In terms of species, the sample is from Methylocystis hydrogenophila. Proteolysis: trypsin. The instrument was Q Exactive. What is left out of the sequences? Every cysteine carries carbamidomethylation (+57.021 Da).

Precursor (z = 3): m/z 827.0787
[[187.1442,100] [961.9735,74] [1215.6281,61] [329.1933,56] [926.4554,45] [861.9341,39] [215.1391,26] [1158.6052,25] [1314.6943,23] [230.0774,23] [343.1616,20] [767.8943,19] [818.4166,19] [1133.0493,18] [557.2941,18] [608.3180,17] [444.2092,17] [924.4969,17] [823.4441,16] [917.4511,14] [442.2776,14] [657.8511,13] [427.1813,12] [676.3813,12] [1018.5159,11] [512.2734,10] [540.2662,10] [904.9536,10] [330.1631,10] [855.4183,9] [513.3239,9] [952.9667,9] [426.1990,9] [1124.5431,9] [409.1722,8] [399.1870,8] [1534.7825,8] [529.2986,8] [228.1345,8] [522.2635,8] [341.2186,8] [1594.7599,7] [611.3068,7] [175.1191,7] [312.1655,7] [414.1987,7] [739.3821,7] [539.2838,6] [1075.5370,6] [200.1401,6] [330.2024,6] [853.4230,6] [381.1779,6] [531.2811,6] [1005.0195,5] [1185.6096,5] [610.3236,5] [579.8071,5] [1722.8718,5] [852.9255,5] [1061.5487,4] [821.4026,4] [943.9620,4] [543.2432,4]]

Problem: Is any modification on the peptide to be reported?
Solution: No reportable modification.

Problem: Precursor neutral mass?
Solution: 2478.214 Da, found by subtracting 1.00728 from the m/z and multiplying the difference by 3.

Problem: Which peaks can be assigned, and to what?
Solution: 175.1191 [y1+ +R], 329.1933 [y3+ +PG], 442.2776 [y4+ +L], 676.3813 [y6+ +YA], 823.4441 [y7+ +F], 924.4969 [y8+ +T], 1061.5487 [y9+ +H], 531.2811 [y9++], 1158.6052 [y10+ +P], 579.8071 [y10++], 1215.6281 [y11+ +G], 608.3180 [y11++], 1314.6943 [y12+ +V], 657.8511 [y12++], 739.3821 [y13++ +Y], 1534.7825 [y14+ +G], 767.8943 [y14++], 818.4166 [y15++ +T], 1722.8718 [y16+ +S], 861.9341 [y16++], 926.4554 [y17++ +E], 961.9735 [y18++ +A], 1018.5159 [y19++ +L], 1075.5370 [y20++ +N], 1133.0493 [y21++ +D], 215.1391 [b2+ +TI], 330.1631 [b3+ +D], 444.2092 [b4+ +N], 557.2941 [b5+ +L], 1124.5431 [b21++], 312.1655 [y3-NH3+], 852.9255 [y16-H2O++], 853.4230 [y16-NH3++], 917.4511 [y17-H2O++], 952.9667 [y18-H2O++], 426.1990 [b4-H2O+], 427.1813 [b4-NH3+], 539.2838 [b5-H2O+], 540.2662 [b5-NH3+], 610.3236 [b6-H2O+], 611.3068 [b6-NH3+], 187.1442 [a2+], 529.2986 [a5+], 821.4026 [parent-NH3+++], 200.1401 [internal NL-CO], 228.1345 [internal NL], 230.0774 [internal DN], 343.1616 [internal IDN], 409.1722 [internal STGY], 414.1987 [internal DNLA]

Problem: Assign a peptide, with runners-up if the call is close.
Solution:
* TIDNLAESTGYVGPHTFYALPGR [almost certain]

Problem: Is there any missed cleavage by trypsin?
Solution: No missed cleavages.

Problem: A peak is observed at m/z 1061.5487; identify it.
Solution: m/z 1061.5487 represents y9+, namely the last 9 residues (HTFYALPGR), charge 1+.

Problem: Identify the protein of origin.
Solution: Methanethiol oxidase (F7D13_05165, A0ABX6EF99, Methylocystis rosea), residues 127 to 149 (shared; other genes: 1).

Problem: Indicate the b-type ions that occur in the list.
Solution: b2, b3, b4, b5 and b21.